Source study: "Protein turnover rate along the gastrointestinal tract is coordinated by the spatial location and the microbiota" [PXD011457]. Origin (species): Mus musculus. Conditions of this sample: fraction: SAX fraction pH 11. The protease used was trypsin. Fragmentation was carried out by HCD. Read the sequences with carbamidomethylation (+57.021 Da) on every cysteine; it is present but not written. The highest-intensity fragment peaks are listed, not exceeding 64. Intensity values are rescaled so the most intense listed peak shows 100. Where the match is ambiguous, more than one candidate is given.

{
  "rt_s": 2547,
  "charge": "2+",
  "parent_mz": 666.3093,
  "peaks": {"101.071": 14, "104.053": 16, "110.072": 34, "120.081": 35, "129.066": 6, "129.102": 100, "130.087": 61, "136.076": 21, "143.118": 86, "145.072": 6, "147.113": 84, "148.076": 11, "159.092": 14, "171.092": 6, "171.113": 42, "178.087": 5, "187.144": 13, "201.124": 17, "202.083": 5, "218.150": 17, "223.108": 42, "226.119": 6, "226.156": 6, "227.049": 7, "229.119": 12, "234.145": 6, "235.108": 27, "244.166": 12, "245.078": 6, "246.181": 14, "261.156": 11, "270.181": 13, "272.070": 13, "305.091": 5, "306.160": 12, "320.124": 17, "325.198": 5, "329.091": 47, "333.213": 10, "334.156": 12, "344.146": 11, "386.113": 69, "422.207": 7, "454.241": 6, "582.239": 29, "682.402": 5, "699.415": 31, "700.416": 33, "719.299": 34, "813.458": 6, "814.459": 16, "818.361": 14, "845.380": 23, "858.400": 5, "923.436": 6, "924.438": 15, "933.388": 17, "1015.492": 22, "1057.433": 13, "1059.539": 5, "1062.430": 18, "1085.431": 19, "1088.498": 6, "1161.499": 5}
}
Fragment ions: y1 = 147.11; y4 = 422.21; y5 = 582.24; y6 = 719.30; y7 = 818.36; y8 = 933.39; y9 = 1062.43; y10 = 1161.50; b2 = 171.11; b3 = 270.18; y1-H2O = 129.10; y1-NH3 = 130.09; a2 = 143.12; int(CGS) = 305.09; int(VED) = 344.15; M immonium = 104.05; H immonium = 110.07
Sequence: GIVEDVHCGSMK, probability 99%
Molecular formula: C54H90N16O19S2
Precursor error: +2.3 ppm
Intensity explained: 45%
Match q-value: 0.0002
Organism: Mus musculus
Observed mass: 1330.604 Da
Residues the ladder does not order: G1-I2, G9-M11